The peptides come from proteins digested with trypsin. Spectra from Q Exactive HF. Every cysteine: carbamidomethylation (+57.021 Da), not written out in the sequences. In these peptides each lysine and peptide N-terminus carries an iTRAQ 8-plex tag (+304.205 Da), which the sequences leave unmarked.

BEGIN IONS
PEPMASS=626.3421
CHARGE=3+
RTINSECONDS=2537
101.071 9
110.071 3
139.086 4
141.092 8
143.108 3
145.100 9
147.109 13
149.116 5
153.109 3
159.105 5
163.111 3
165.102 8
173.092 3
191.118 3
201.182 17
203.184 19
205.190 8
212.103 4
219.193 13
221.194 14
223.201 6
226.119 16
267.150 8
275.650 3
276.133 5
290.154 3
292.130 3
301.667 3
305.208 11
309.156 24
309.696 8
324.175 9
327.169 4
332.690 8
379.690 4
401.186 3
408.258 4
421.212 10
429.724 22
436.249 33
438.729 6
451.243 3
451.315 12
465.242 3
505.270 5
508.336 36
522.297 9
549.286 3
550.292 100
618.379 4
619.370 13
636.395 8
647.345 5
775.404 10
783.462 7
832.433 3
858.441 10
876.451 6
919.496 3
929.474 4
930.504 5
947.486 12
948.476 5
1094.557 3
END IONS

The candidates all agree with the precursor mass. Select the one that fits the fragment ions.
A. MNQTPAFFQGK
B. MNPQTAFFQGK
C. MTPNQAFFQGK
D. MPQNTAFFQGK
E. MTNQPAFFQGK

B fits best.

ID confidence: confident, 99%
Peak labels:
550.292: b2
508.336: y2
436.249: b1
226.119: int(PQ)
619.370: y3-NH3
451.315: y1
947.486: b6
305.208: intact tag
775.404: b4
858.441: b5-H2O
522.297: a2
101.071: immonium Q
636.395: y3
783.462: y4
876.451: b5
647.345: b3
276.133: int(FQ)
929.474: b6-H2O
212.103: int(NP)
408.258: a1
618.379: y3-H2O
1094.557: b7
173.092: int(TA)
919.496: a6